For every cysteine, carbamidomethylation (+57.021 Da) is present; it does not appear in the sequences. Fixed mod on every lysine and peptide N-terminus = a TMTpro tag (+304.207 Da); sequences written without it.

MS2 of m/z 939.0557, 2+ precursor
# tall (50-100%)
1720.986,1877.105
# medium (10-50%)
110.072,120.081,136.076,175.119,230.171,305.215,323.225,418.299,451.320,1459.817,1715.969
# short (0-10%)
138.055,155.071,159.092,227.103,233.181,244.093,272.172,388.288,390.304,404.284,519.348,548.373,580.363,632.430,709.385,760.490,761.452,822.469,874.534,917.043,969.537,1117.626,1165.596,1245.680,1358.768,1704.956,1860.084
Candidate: LTIQNLETLLATSR
ID confidence: 0.99
Modifications: only the fixed ones
Molecular formula: C76[13C]7H146N20[15N]2O26
Calculated monoisotopic mass: 1876.0954 Da
Intensity explained: 42%
Protein's organism: Python bivittatus
Identified fragments: {"y1+": 175.119, "cleaved tag": 305.215, "a1+": 390.304, "b1+": 418.299, "b2+": 519.348, "b3+": 632.430, "b4+": 760.490, "y7+": 761.452, "b5+": 874.534, "y10+": 1117.626, "y11+": 1245.680, "y12+": 1358.768, "y13+": 1459.817, "precursor+": 1877.105}

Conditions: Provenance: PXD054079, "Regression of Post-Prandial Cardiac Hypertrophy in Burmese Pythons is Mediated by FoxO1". Sample: Python bivittatus. Conditions of this sample: material: heart ventricle tissue; mixed: pooled feeding timepoints (TMT multiplex). Proteolytic enzyme: trypsin. Measurements were performed with Q Exactive HF-X as the instrument. Where isotope peaks gave a fragment's charge, it was converted to its singly charged m/z.